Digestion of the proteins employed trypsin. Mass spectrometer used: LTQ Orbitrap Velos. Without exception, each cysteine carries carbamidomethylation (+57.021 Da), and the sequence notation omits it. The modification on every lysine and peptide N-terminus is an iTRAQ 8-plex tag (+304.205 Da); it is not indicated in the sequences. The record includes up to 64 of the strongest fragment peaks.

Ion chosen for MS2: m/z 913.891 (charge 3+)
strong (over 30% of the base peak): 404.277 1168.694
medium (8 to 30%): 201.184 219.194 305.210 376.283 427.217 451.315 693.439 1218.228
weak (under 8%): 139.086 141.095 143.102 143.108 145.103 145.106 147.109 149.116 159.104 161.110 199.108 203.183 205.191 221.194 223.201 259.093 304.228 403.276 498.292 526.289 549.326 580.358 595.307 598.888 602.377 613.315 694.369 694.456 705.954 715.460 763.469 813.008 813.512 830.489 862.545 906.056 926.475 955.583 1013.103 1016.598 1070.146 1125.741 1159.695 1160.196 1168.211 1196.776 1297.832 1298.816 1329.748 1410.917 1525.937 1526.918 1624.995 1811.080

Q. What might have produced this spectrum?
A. VPTIDVSVVDLTAKLEK
Match confidence: 0.99
Alternative assignments: nothing close

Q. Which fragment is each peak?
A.
- b1+, 404.28
- y16++, 1168.69
- cleaved tag, 305.21
- y1+, 451.32
- int. PTID, 427.22
- a1+, 376.28
- y3+, 693.44
- y7++, 705.95
- y8+, 1525.94
- y2+, 580.36
- y6+, 1297.83
- b5+, 830.49
- y12++, 955.58
- y13++, 1013.10
- y11++, 906.06
- y9+, 1625.00
- y16-NH3++, 1160.20
- y7+, 1410.92
- b7+, 1016.60
- y5+, 1196.78
- int. PTIDVS, 613.32
- y4+, 1125.74
- y9++ isotope, 813.51
- y10++, 862.55
- b10+, 1329.75
- int. PT, 199.11
- y9++, 813.01
- b4+, 715.46
- y16-H2O++, 1159.70
- b3+, 602.38
- y11+, 1811.08
- y8++, 763.47
- y5++, 598.89

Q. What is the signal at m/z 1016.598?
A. m/z 1016.598 is assigned as b7+, that is, the first 7 residues (VPTIDVS), charge 1+.

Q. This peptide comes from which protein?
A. Glyceraldehyde-3-phosphate dehydrogenase (GapC1, Q9M7R4), residues 274 to 290.

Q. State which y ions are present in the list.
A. y1, y2, y3, y4, y5, y6, y7, y8, y9, y10, y11, y12, y13 and y16.